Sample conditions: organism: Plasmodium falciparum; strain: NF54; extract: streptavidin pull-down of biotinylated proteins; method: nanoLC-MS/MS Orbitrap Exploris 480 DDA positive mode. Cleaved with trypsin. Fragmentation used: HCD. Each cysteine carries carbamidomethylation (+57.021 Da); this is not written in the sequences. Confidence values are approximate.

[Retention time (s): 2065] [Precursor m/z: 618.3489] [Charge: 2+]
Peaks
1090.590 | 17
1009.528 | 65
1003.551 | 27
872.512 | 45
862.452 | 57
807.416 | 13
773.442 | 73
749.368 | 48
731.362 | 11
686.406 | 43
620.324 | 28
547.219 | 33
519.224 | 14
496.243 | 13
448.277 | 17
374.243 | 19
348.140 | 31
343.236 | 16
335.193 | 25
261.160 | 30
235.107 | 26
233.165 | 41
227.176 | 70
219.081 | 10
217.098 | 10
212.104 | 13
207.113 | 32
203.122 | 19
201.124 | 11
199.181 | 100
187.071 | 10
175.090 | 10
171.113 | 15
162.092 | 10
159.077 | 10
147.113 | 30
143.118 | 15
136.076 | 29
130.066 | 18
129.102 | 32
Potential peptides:
* ILFLEGDISTK (99%)
Modified residues: none | Calculated mass: 1234.6809 Da | Precursor error: +1.9 ppm | Intensity explained: 53% | Bond coverage: 7 of 10 | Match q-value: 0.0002 | Order not shown by the fragments: G6-D7, S9-T10
Fragment ions:
199.181: a2
227.176: b2
1009.528: y9
862.452: y8
749.368: y7
233.165: internal-LF-CO
129.102: y1-H2O
147.113: y1
261.160: internal-LF
620.324: y6
335.193: y3
374.243: b3
448.277: y4
731.362: y7-H2O
201.124: internal-IS
187.071: internal-EG
159.077: internal-EG-CO
Another precursor seems to contribute: FSMVSPDTILK, charge 2, m/z 619.33; its peaks: b2 235.107, y6 686.406, y7 773.442, y8 872.512, y9 1003.551